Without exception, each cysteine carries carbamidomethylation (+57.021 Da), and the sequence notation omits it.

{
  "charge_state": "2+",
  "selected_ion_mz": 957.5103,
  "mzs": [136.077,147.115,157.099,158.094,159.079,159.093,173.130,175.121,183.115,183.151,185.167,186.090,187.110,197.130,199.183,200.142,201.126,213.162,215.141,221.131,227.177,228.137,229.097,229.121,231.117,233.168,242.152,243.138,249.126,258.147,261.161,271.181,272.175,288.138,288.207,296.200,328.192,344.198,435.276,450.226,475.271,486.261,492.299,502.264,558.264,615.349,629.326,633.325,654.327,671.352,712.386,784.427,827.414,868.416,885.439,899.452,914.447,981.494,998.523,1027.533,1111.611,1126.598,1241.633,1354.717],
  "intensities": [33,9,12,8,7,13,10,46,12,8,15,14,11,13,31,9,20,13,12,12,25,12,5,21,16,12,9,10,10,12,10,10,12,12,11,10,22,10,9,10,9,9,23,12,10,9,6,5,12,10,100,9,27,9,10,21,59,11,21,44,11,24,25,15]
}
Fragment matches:
- 175.121: y1
- 288.207: y2
- 435.276: y3
- 492.299: y4
- 712.386: y6
- 827.414: y7
- 914.447: y8
- 1027.533: y9
- 1126.598: y10
- 1241.633: y11
- 1354.717: y12
- 158.094: y1-17
- 271.181: y2-17
- 475.271: y4-17
- 157.099: internal GV
- 159.079: internal TG
- 173.130: internal LS-28
- 183.115: internal LS-18
- 185.167: internal VL-28
- 201.126: internal LS
- 213.162: internal VL
- 221.131: internal FT-28
- 229.121: internal LD
- 231.117: internal FT-18
- 233.168: internal FL-28
- 249.126: internal FT
- 258.147: internal TGV
- 261.161: internal FL
- 328.192: internal VLD
- 136.077: Y immonium
First choice: (+42.01)-LFTGVLDVLSDGYGFLR
Match probability: 0.99
Modified residues: acetylation on the N-terminus
Molecular formula: C90H136N20O26
Precursor mass error: +6.6 ppm
Explained intensity: 62%
Bond coverage: 11 of 16
Measured neutral mass: 1913.006 Da

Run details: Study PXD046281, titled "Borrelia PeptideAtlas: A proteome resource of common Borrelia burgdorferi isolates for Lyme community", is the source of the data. Species sampled: Borreliella burgdorferi. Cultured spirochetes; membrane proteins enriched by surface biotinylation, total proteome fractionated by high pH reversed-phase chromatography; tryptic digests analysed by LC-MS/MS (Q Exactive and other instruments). The sample: strain: B31; time: stationary phase; method: Q Exactive.